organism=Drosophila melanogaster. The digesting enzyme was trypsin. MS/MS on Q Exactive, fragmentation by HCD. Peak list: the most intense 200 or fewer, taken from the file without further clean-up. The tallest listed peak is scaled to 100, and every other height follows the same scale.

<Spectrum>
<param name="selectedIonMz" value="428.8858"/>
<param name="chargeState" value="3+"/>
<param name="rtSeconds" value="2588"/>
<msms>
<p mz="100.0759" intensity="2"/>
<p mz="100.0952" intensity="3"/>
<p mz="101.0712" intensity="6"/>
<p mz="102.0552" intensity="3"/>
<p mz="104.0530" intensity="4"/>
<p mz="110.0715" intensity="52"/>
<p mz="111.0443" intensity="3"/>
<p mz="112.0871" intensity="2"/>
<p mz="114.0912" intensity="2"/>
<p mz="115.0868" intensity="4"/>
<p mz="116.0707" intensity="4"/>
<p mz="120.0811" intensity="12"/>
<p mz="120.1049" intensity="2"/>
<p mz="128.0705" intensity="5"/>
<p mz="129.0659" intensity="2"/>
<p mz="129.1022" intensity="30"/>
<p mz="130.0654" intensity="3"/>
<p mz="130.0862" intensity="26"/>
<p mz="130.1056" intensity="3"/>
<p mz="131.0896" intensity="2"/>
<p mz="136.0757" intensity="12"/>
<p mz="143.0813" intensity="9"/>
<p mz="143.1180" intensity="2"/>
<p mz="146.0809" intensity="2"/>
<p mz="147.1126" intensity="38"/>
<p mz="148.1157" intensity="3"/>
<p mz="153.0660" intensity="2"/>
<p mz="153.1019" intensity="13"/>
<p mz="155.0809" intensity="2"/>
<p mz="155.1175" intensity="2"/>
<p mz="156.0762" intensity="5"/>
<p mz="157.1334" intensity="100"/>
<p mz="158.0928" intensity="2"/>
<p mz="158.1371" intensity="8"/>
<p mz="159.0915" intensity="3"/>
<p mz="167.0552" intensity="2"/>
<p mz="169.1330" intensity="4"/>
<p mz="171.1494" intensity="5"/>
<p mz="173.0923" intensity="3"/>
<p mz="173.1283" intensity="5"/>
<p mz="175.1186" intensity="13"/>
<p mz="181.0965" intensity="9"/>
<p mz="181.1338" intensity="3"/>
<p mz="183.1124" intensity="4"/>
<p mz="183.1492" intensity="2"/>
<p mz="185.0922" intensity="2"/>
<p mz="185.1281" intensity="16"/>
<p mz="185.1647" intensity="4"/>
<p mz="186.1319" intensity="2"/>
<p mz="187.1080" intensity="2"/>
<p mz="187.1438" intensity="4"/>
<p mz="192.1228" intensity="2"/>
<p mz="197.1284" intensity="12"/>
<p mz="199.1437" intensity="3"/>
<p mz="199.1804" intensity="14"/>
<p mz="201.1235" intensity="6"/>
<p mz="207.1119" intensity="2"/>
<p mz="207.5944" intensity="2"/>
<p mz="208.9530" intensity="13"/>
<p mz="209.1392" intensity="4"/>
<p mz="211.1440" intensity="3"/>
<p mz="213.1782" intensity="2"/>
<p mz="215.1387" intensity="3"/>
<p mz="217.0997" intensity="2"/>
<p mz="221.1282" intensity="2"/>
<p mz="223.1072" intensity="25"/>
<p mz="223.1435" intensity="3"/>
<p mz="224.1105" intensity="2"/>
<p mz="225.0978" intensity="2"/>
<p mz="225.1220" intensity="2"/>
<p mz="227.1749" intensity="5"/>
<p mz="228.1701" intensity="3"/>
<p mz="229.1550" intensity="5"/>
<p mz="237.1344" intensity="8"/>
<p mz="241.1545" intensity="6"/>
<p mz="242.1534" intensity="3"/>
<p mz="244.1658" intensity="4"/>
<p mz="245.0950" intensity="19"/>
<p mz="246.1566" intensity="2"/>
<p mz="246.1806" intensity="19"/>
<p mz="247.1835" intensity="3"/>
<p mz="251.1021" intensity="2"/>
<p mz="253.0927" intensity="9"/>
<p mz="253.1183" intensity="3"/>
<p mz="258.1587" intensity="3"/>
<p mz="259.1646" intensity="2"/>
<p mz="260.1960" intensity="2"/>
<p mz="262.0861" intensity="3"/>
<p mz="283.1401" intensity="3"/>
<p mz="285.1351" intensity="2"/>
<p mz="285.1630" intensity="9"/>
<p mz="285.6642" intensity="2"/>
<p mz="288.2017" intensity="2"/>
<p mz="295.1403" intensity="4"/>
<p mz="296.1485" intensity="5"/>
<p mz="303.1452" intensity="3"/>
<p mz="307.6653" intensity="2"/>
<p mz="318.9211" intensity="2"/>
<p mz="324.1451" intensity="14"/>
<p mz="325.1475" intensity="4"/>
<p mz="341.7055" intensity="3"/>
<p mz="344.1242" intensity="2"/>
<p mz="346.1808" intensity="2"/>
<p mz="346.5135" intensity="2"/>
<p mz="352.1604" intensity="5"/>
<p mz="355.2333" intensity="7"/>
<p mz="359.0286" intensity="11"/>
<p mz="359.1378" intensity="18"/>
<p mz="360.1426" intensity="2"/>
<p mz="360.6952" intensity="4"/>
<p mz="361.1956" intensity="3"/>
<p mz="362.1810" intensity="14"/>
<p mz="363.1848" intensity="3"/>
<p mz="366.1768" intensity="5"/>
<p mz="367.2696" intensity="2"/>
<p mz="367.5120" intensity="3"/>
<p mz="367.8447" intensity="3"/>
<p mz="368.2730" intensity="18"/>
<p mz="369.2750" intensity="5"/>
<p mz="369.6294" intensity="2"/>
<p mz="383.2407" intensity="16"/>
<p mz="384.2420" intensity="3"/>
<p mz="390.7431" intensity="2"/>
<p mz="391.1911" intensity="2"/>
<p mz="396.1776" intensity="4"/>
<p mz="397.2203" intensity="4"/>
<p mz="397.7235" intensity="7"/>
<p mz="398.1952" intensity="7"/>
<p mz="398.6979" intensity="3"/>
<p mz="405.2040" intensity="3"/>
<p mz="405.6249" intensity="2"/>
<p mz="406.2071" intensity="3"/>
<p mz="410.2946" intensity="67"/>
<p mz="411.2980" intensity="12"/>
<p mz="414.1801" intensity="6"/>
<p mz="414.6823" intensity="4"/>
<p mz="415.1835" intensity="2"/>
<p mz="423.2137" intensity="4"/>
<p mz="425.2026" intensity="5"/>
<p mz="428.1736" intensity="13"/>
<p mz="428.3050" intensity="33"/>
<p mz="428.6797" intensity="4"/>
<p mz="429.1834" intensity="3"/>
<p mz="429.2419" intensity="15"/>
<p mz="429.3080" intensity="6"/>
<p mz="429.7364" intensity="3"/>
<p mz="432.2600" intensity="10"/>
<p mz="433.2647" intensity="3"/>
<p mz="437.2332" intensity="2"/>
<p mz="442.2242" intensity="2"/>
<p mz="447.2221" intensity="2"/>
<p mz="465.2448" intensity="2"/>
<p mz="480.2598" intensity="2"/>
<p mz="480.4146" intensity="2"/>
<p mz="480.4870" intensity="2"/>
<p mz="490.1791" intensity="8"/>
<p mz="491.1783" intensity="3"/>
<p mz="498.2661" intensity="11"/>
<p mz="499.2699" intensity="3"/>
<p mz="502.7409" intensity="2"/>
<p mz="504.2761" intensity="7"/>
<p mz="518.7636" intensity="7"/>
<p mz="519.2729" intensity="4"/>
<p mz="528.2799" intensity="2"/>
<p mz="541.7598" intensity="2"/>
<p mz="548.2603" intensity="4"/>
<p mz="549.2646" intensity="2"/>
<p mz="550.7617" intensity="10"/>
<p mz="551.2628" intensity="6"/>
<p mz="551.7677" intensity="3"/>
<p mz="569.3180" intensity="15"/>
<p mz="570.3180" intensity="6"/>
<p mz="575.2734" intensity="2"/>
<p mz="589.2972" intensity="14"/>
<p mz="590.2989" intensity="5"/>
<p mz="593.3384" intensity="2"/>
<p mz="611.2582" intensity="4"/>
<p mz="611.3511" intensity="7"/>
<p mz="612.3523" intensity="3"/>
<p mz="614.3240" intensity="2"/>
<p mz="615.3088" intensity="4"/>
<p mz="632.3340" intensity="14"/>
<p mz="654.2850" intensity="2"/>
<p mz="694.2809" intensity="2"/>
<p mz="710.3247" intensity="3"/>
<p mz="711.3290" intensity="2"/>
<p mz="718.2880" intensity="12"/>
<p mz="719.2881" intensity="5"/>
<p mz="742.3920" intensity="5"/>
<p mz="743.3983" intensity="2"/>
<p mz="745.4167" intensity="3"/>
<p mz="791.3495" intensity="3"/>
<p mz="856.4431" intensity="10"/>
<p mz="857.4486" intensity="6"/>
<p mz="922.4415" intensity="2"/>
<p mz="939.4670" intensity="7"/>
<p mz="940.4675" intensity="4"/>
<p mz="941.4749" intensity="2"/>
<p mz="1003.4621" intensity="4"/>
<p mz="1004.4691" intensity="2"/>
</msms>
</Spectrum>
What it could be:
- AIPM[+15.9949]NMLDHVK (98%)
PTMs: oxidation on M4
Calculated monoisotopic mass: 1283.6366 Da
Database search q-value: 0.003
Neutral mass: 1283.636 Da
Specificity: one end was not made by the enzyme
Order not shown by the fragments: none
Fragment ions: imm(M) 104.0530, imm(H) 110.0715, y1-H2O 129.1022, y1-NH3 130.0862, y1-H2O 13C 130.1056, y1-NH3 13C 131.0896, y1 147.1126, y1 13C 148.1157, a2 157.1334, a2 13C 158.1371, b2 185.1281, b2 13C 186.1319, y3^2 192.1228, y2-H2O 228.1701, y2-NH3 229.1550, y2 246.1806, y2 13C 247.1835, int(DHV) 352.1604, int(PM[+15.9949]N) 359.1378, int(PM[+15.9949]N) 13C 360.1426, int(LDH) 366.1768, y9^3 367.5120, y9^3 13C 367.8447, y3 383.2407, y3 13C 384.2420, y10^3 405.2040, p-NH3^3 423.2137, int(LDHV) 465.2448, y4-H2O 480.2598, int(PM[+15.9949]NM) 490.1791, int(PM[+15.9949]NM) 13C 491.1783, y4 498.2661, y4 13C 499.2699, y9-CH4SO^2 518.7636, y9-H2O^2 541.7598, y9^2 550.7617, y9^2 13C 551.2628, y9^2 13C2 551.7677, y5-H2O 593.3384, y5 611.3511, y5 13C 612.3523, int(PM[+15.9949]NMLD) 718.2880, int(PM[+15.9949]NMLD) 13C 719.2881, y6 742.3920, y6 13C 743.3983, y7 856.4431, y7 13C 857.4486, y8-CH4SO 939.4670, y8-CH4SO 13C 940.4675, y8-CH4SO 13C2 941.4749, y8 1003.4621, y8 13C 1004.4691